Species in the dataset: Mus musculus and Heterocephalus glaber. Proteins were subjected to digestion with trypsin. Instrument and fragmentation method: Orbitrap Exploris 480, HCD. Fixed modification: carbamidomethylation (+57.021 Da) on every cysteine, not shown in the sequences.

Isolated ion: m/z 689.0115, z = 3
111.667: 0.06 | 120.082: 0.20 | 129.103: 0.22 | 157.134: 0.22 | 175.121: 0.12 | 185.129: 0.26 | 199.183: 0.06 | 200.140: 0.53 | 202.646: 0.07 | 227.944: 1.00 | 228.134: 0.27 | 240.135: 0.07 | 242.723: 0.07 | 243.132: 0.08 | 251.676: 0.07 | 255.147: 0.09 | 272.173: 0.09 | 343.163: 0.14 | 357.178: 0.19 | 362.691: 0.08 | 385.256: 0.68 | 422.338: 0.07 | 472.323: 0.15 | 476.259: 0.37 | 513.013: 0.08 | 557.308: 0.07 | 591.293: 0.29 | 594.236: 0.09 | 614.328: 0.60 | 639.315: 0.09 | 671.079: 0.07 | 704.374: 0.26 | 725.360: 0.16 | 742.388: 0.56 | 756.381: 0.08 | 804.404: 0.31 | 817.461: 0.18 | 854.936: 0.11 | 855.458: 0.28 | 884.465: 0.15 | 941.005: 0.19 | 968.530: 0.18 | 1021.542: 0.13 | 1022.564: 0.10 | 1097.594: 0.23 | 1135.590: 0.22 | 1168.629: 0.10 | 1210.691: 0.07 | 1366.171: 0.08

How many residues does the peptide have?
Number of residues: 18.

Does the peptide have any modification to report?
Negative.

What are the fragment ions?
imm. F at 120.08, y1 at 175.12, a2 at 200.14, b2 at 228.13, y2-NH3 at 255.15, y2 at 272.17, b3 at 357.18, y4 at 476.26, y5 at 591.29, y6 at 704.37, y14 2+ at 804.40, y7 at 817.46, y15 2+ at 854.94, y9 at 1021.54, y10 at 1135.59

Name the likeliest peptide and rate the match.
NLETPSCKNGFLLDGFPR [99%]

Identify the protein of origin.
Adenylate kinase 2, mitochondrial (Ak2, Q9WTP6, Mus musculus), residues 86 to 103 (shared; other genes: 1).